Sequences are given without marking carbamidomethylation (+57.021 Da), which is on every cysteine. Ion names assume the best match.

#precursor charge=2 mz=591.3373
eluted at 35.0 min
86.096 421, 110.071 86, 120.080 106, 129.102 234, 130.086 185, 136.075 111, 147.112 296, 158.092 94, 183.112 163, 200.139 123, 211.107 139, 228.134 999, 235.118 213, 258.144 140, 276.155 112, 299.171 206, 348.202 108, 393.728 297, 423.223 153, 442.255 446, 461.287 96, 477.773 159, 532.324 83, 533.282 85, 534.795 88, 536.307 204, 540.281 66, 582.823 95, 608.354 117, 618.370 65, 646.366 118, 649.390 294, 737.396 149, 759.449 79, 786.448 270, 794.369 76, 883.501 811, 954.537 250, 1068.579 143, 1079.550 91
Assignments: 86.096 -> imm L/I, 110.071 -> imm H, 120.080 -> imm F, 129.102 -> y1-18, 130.086 -> y1-17, 147.112 -> y1, 200.139 -> a2, 211.107 -> b2-17, 228.134 -> b2, 235.118 -> PH internal, 258.144 -> y2-18, 276.155 -> y2, 299.171 -> b3, 348.202 -> PHL internal, 393.728 -> y6^2+, 423.223 -> y3, 442.255 -> y7^2+, 461.287 -> PHLL internal, 477.773 -> y8^2+, 533.282 -> b5, 534.795 -> y9^2+, 536.307 -> y4, 582.823 -> prec-17^2+, 608.354 -> PHLLF internal, 618.370 -> a6, 646.366 -> b6, 649.390 -> y5, 737.396 -> PHLLFE internal, 759.449 -> b7, 786.448 -> y6, 883.501 -> y7, 954.537 -> y8, 1068.579 -> y9
Suggested sequence: LNAPHLLFEK
Confidence in the match: confident, 99%
Other candidates: none close
Mods: none; Molecular formula: C56H88N14O14; Mass error: -0.3 ppm; Explained intensity: 91%; Cleavages seen: 9 of 9; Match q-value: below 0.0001; Protein match: Methionine--tRNA ligase (metG, A0A2M8TIC0); Position in protein: 538-547; Organism: Prevotella intermedia; Precursor neutral mass: 1180.660 Da

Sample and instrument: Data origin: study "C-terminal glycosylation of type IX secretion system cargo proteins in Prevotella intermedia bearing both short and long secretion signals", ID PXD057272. The sample was sourced from Prevotella intermedia ATCC 25611 = DSM 20706. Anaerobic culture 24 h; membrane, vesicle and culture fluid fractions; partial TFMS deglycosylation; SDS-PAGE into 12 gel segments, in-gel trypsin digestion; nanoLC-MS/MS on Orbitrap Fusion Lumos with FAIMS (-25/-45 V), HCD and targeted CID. Sample conditions: strain: ATCC 25611; medium: brain-heart infusion and tryptic soy broth with hemin, vitamin K and cysteine; time: 24 h growth. Proteins were subjected to digestion with trypsin. Run on Orbitrap Fusion Lumos.